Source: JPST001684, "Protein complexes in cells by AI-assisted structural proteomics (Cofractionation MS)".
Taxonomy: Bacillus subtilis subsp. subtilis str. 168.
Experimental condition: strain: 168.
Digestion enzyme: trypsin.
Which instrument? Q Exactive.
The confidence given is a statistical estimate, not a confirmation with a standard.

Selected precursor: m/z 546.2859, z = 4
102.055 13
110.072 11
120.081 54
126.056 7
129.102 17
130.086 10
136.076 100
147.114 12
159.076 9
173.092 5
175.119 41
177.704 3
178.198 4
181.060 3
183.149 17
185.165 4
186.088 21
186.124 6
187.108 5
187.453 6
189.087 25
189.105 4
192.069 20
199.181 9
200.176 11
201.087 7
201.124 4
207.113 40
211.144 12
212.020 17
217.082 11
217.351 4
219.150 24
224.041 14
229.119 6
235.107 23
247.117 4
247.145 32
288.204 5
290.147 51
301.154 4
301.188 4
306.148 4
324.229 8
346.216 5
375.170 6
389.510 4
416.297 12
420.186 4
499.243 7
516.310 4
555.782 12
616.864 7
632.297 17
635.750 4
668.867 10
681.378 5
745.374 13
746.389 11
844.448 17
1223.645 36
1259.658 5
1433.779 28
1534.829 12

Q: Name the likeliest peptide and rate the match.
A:
1) YAANVETPLLILHGERDDR, probability 99%

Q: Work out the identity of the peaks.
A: y1 = 175.119; y2 = 290.147; y8^2 = 499.243; y9^2 = 555.782; y10 = 1223.645; y11^2 = 668.867; y12 = 1433.779; y13 = 1534.829; b2 = 235.107; b3 = 306.148; b4 = 420.186; a2 = 207.113; int. PL-CO = 183.149; int. AN = 186.088; int. VE-CO = 201.124; int. PL = 211.144; int. VE = 229.119; int. PLL = 324.229; E immonium = 102.055; H immonium = 110.072; Y immonium = 136.076

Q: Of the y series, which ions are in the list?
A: y1, y2, y8, y9, y10, y11, y12 and y13.

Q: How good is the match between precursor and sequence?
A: Compared with the calculated m/z (546.2867), the error amounts to -1.5 ppm.

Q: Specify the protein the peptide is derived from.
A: Uncharacterized peptidase YuxL (yuxL, P39839), residues 583 to 601.